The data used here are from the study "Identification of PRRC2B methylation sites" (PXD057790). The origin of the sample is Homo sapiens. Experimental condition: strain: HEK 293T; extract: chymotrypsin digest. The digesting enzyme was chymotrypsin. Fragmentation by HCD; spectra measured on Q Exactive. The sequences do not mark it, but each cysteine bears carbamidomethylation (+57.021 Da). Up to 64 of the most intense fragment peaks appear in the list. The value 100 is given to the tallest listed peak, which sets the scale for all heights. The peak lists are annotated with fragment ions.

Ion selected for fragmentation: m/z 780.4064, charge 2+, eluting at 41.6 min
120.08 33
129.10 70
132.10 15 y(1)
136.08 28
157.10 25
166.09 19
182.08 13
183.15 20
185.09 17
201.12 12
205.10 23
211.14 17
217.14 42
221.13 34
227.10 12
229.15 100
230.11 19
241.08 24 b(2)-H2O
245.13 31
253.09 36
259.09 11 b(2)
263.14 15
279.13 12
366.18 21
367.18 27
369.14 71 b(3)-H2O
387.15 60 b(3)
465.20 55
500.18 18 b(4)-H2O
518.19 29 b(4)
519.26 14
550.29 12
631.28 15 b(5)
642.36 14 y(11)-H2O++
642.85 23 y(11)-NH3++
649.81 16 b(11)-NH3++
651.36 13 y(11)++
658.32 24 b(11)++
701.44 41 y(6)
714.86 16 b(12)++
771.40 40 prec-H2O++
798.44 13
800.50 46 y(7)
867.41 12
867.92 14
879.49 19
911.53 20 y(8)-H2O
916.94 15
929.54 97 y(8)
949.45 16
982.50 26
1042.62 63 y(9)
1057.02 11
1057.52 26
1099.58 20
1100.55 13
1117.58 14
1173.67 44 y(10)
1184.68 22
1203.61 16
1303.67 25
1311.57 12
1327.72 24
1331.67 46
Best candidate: EEQMIEVGRKDLL
Assignment confidence: 0.99
Modifications: none | Molecular formula: C66H114N18O23S | Mass error: -2.7 ppm | Backbone bonds with an ion: 8 of 12 | Protein: Transcription factor A, mitochondrial (TFAM, Q00059) | Order not fixed by the main ion series: G8-D11